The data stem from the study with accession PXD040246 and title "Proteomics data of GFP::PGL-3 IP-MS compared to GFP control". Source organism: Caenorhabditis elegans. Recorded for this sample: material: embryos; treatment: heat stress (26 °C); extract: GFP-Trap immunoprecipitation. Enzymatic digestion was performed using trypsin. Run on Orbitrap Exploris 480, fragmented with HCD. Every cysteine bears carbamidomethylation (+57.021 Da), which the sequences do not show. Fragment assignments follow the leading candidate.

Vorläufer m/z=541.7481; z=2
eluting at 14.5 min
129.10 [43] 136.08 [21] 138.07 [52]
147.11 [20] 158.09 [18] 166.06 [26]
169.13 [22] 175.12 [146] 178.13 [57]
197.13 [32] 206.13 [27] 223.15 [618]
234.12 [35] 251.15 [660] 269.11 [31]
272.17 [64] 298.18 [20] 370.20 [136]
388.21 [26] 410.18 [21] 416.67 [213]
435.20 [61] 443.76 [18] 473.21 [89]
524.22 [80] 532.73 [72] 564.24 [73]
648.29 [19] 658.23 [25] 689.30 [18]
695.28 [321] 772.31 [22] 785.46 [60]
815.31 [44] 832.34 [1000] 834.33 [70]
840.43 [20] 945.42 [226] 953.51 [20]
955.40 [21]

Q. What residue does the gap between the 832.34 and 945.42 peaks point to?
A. Gap: 113.08 | Match: leucine or isoleucine (L/I) | Residue mass: 113.08

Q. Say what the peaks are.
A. 175.12 -> y1 +R; 435.20 -> y3 +ME; 564.24 -> y4 +E; 695.28 -> y5 +M; 832.34 -> y6 +H; 416.67 -> y6++; 945.42 -> y7 +L; 473.21 -> y7++; 251.15 -> b2 +HL; 388.21 -> b3 +H; 648.29 -> b5 +ME; 158.09 -> y1-NH3; 815.31 -> y6-NH3; 370.20 -> b3-H2O; 223.15 -> a2; 269.11 -> HM internal

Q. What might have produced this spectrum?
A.
1. HLHMEMER	secure, 99%

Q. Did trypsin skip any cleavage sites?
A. It has none.

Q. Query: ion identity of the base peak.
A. That peak, m/z 832.34, is y6: the last 6 residues (HMEMER), charge 1+.

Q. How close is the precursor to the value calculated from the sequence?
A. The theoretical m/z is 541.7471, which gives an error of +1.8 ppm.

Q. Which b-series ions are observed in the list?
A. b2, b3 and b5.